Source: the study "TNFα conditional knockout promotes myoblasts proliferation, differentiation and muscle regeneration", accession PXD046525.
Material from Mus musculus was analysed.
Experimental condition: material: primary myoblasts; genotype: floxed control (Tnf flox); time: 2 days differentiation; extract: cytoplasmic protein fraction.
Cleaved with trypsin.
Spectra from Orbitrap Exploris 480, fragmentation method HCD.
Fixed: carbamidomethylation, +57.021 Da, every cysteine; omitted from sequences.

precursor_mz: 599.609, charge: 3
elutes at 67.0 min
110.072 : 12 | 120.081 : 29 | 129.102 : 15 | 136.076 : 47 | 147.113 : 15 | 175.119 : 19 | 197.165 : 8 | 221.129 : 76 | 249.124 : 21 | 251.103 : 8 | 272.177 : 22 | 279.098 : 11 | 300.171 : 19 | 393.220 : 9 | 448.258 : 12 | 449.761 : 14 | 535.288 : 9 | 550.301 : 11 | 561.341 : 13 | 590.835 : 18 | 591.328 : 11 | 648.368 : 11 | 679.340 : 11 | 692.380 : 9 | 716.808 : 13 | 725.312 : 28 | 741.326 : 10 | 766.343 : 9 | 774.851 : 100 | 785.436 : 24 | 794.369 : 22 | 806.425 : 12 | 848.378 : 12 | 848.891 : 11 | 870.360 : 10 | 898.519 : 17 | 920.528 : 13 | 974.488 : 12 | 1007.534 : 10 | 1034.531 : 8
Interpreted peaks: 175.119: y1+ +R | 550.301: y4+ +FVE | 679.340: y5+ +E | 794.369: y6+ +D | 725.312: y11++ | 774.851: y12++ +V | 848.378: y13++ +F | 249.124: b2+ +TF | 741.326: b6+ | 716.808: y11-NH3++ | 766.343: y12-NH3++ | 221.129: a2+ | 251.103: int YD-CO | 279.098: int YD | 120.081: F immonium | 136.076: Y immonium
Sequence: TFVQENVYDEFVER with a sodium ion in place of a proton (+21.982 Da); the site is not settled
Reliability: high
Taxon: Mus musculus
Measured neutral mass: 1795.805 Da